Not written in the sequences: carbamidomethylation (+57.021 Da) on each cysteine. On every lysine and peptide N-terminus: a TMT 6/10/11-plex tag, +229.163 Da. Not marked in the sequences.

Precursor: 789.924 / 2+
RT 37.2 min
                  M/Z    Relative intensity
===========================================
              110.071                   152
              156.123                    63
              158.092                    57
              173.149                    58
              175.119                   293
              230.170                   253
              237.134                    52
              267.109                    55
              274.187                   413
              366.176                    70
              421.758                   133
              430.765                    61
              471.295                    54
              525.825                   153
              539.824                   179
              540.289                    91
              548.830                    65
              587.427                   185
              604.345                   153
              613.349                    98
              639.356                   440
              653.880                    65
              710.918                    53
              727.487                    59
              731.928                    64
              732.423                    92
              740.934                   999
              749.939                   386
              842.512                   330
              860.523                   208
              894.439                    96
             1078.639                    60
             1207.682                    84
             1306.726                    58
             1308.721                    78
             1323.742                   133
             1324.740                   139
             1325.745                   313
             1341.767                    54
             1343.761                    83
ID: KAS[Phospho]DVHEVR
Probability: 99%
PTMs: phosphorylation on S3 | Molecular formula: C59[13C]8H114N17[15N]2O22P | Bond coverage: 5 of 8 | Protein: Pyruvate kinase PKM (PKM, P14618) | Location: 247-255 | Taxon: Homo sapiens | Precursor neutral mass: 1577.833 Da | Residues the ladder does not order: A2-D4, H6-E7
Peak assignments:
imm H	110.07
y1-17	158.09
y1	175.12
intact tag	230.17
internal-VH	237.13
internal-HE	267.11
y2	274.19
internal-VHE	366.18
b4-98^2	421.76
b5-98^2	471.30
b6-98^2	539.82
y4	540.29
b1	587.43
b7-98^2	604.35
y5	639.36
b8-98^2	653.88
b3-98	727.49
precursor-98^2	740.93
b4-98	842.51
y8-98	894.44
b6-98	1078.64
b7-98	1207.68

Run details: In terms of species, the sample is from Homo sapiens. Sample conditions: strain: HuCCT1; material: biliary tract cancer cells; extract: IMAC phosphopeptide enrichment. Protease: trypsin. The instrument used was Q Exactive.